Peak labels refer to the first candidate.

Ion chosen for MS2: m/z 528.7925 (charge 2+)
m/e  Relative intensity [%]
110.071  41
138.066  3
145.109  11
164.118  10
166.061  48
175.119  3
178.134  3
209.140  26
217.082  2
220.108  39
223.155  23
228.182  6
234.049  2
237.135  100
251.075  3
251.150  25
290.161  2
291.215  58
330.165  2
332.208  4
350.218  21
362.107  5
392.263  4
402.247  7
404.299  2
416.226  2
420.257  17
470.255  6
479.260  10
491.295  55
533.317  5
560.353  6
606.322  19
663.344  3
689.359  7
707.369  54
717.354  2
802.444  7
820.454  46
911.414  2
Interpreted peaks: 291.215 (y1) | 420.257 (y2) | 491.295 (y3) | 606.322 (y4) | 707.369 (y5) | 820.454 (y6) | 479.260 (y7²⁺) | 237.135 (b2) | 350.218 (b3) | 402.247 (y2-H2O) | 689.359 (y5-H2O) | 802.444 (y6-H2O) | 470.255 (y7-H2O²⁺) | 332.208 (b3-H2O) | 209.140 (a2) | 217.082 (int. TD) | 223.155 (int. HL-CO) | 251.150 (int. HL) | 330.165 (int. LTD) | 110.071 (imm(H)) | 145.109 (whole tag)
Proposed peptide: VHLTDAEK(itraq4)
Confidence: very strong
Mods: an iTRAQ 4-plex tag on K8; Backbone bonds with an ion: 7 of 7; Measured neutral mass: 1055.570 Da; Order not fixed by the main ion series: none

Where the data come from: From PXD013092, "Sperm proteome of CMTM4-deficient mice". The sample was prepared from Mus musculus. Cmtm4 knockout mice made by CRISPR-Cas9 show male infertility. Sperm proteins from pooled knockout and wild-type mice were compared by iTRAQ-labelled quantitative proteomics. The sample: material: sperm; itraq mix: Cmtm4 knockout and wild type. The digest was prepared with trypsin. Which instrument? Q Exactive.